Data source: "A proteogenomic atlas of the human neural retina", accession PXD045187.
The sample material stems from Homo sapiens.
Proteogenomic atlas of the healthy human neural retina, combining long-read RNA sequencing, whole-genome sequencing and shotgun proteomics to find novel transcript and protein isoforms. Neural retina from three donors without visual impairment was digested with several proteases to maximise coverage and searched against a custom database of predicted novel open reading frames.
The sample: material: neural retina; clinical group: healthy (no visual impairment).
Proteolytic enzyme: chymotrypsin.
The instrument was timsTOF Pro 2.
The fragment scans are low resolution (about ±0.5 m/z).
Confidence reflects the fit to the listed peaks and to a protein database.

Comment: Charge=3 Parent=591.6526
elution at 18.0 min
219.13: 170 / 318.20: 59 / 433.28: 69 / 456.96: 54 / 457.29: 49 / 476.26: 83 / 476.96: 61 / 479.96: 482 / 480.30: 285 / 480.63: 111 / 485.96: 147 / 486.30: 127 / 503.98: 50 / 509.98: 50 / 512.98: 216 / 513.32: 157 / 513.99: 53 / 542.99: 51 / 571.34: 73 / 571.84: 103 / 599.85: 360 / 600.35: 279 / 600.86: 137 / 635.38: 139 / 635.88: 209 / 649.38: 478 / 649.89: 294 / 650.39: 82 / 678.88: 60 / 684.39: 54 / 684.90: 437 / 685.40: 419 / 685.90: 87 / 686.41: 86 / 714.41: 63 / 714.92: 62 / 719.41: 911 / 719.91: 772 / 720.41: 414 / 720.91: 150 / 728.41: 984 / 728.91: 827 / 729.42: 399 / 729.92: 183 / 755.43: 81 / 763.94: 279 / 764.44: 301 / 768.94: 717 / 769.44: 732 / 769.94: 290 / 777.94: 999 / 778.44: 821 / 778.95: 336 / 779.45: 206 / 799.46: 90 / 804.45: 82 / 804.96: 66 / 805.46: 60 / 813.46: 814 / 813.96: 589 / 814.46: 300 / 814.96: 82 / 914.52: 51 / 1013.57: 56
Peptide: VGSKTREGVVQGVASVAE
Estimated confidence: 0.99
Modified residues: none
Chemical formula: C74H129N23O27
Mass error: -3.9 ppm
Bond coverage: 9 of 17
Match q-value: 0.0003
From protein: Beta-synuclein (SNCB, Q16143)
Position in protein: 40-57
Species: Homo sapiens
Order not fixed by the main ion series: V1-V9
Fragment ions: 219.13 [y2], 318.20 [y3], 476.26 [y5], 486.30 [b15+++], 571.34 [b11++], 599.85 [b12++], 649.38 [b13++], 684.90 [b14++], 728.41 [b15++], 777.94 [b16++], 804.45 [b17-H2O++], 813.46 [b17++], 914.52 [b9], 1013.57 [b10]